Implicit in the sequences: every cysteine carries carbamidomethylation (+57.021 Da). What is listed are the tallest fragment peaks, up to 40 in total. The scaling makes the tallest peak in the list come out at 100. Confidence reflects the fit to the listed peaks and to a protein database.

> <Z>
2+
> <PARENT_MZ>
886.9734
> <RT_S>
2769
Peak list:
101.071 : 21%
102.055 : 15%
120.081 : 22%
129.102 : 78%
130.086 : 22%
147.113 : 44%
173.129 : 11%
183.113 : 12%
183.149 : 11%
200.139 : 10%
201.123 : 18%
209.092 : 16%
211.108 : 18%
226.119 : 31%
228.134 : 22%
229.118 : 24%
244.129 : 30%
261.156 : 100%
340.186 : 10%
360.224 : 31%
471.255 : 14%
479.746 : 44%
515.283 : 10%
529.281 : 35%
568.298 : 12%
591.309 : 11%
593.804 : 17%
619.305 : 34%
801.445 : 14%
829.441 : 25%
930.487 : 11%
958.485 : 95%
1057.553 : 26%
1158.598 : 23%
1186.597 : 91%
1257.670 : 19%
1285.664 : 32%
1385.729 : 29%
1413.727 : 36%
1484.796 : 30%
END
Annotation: 147.113 -> y_1, 261.156 -> y_2, 360.224 -> y_3, 201.123 -> b_2, 619.305 -> b_5, 829.441 -> b_7, 958.485 -> b_8, 479.746 -> b_8++, 1057.553 -> b_9, 529.281 -> b_9++, 1186.597 -> b_10, 593.804 -> b_10++, 1285.664 -> b_11, 1413.727 -> b_12, 129.102 -> y_1-H2O, 130.086 -> y_1-NH3, 244.129 -> y_2-NH3, 471.255 -> y_4-NH3, 183.113 -> b_2-H2O, 173.129 -> a_2, 591.309 -> a_5, 801.445 -> a_7, 930.487 -> a_8, 1158.598 -> a_10, 1257.670 -> a_11, 1385.729 -> a_12, 200.139 -> int VQ-CO, 211.108 -> int EV-H2O, 228.134 -> int VQ, 229.118 -> int EV, 340.186 -> int PIE, 568.298 -> int PIEVE, 101.071 -> Imm-Q, 102.055 -> Imm-E
Putative peptide: TVRMMPIEVEVQVNK
Reliability: 98%
Not ruled out: none found
Modified residues: none | Formula: C76H133N21O23S2 | Precursor mass error: -0.1 ppm | Bonds covered: 10 of 14 | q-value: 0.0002 | Measured neutral mass: 1771.932 Da

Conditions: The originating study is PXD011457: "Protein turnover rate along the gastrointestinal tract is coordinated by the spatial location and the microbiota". Sample source (organism): Mus musculus. Protein digestion was performed with trypsin. The method of fragmentation was HCD.